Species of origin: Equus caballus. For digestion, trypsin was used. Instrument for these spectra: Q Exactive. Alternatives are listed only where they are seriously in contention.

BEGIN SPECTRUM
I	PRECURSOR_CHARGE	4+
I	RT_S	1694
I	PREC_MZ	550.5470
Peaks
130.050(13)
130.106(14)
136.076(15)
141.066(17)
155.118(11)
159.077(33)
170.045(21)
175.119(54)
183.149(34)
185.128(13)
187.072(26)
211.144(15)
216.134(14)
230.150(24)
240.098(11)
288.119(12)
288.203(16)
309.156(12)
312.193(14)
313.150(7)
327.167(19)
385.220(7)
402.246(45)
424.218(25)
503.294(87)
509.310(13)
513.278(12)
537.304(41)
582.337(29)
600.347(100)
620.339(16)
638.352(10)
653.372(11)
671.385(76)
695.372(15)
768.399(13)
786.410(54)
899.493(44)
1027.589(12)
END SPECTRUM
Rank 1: ESKPLTGEQTTKLDAPTNLR, probability 90%
Mods: none
Elemental formula: C93H159N27O34
Calculated mass: 2198.1543 Da
Precursor error: +2.1 ppm
Explained intensity: 85%
Source protein: Fibronectin (FN1, Q28377)
Species: Equus caballus
Neutral mass: 2198.159 Da
Residues the ladder does not order: E1-T11
Peak annotations:
y1 175.12
y2 288.20
y3 402.25
y4 503.29
y5 600.35
y6 671.39
y7 786.41
y8 899.49
y9 1027.59
y3-17 385.22
y5-18 582.34
y6-18 653.37
y7-18 768.40
b3-18 327.17
b4-18 424.22
b5-18 537.30
b6-18 638.35
b7-18 695.37
internal TG-18 141.07
internal TG 159.08
internal PL-28 183.15
internal GE 187.07
internal PL 211.14
internal SK 216.13
internal TK 230.15
internal TGE 288.12
internal PLT 312.19
internal PTN 313.15